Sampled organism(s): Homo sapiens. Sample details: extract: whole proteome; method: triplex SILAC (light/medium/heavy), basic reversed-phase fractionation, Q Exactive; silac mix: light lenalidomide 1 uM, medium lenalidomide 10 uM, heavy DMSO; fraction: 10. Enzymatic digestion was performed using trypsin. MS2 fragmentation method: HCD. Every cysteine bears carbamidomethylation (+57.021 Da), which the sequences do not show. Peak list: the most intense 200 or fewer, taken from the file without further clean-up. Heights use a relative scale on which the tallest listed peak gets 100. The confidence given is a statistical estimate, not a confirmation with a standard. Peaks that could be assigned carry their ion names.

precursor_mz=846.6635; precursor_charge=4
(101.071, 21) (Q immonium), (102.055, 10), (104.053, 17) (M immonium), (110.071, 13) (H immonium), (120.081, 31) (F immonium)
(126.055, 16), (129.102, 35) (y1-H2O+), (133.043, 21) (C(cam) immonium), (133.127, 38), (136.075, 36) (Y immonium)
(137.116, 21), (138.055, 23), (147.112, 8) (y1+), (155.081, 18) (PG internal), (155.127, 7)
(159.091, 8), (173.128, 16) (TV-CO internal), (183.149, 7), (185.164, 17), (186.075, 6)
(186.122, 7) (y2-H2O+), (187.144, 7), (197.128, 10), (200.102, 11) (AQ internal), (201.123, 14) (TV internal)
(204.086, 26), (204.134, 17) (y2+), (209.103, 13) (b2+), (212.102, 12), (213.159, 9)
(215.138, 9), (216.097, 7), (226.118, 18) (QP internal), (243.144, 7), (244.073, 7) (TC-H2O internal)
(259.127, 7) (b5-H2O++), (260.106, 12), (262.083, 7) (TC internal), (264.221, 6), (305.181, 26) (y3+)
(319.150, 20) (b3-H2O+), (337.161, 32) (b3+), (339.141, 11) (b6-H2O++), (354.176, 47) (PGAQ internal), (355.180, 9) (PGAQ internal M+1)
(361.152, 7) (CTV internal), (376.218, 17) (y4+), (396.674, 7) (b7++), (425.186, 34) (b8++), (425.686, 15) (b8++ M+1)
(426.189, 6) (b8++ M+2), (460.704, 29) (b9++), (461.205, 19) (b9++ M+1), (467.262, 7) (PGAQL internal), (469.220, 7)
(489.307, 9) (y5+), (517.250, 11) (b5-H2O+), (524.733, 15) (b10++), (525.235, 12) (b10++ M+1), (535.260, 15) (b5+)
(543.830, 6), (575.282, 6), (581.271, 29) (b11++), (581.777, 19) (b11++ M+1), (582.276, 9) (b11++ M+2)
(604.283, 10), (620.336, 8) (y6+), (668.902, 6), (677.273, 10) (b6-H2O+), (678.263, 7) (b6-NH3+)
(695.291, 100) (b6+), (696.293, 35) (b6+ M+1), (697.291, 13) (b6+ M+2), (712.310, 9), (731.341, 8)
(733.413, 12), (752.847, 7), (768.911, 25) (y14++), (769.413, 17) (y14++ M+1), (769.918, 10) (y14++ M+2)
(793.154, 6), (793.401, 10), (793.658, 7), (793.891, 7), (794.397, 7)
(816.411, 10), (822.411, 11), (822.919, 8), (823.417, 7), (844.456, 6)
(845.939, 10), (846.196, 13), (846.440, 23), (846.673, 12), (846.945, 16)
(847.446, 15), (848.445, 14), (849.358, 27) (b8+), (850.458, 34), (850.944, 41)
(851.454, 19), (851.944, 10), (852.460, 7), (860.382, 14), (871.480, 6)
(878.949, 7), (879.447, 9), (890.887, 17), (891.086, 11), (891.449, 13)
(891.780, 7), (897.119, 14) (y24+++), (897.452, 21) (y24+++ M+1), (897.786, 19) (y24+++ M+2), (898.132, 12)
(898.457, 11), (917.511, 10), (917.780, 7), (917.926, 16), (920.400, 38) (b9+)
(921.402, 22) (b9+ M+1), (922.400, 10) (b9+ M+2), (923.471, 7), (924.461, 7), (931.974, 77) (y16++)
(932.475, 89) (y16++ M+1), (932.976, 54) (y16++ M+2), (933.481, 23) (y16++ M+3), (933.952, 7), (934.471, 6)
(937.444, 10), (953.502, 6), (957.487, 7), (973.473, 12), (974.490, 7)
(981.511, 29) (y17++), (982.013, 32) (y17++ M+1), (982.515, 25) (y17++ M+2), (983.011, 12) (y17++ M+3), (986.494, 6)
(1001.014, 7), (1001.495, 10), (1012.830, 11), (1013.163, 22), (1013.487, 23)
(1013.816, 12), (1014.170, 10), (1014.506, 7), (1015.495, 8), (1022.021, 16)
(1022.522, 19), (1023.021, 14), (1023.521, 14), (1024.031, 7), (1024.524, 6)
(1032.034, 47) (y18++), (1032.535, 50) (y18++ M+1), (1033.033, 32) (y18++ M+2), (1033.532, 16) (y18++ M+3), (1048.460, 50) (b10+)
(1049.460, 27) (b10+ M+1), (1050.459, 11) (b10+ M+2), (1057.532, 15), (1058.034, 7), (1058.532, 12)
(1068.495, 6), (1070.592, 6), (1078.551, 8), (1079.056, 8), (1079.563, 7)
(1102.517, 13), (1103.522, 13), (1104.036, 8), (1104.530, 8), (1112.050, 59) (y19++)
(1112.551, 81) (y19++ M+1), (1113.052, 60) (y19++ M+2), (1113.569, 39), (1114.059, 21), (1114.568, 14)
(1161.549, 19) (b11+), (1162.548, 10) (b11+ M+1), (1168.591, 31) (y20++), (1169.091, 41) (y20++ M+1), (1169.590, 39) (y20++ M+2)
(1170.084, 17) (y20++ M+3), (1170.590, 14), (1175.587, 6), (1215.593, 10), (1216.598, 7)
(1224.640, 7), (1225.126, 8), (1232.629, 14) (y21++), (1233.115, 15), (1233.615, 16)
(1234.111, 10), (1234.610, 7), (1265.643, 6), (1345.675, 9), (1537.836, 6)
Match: HAQPTCPGAQLCTVYYASLNFRDIMLATGK
Confidence in the match: 99%
Mods: only the fixed ones
Chemical formula: C148H231N41O44S3
Theoretical neutral mass: 3382.6261 Da
Mass error: -0.3 ppm
Matched intensity: 60%
Bond coverage: 19 of 29
Taxon: Homo sapiens
Measured neutral mass: 3382.625 Da
Residues whose order the peaks leave open: H1-A2, P4-T5, A17-I24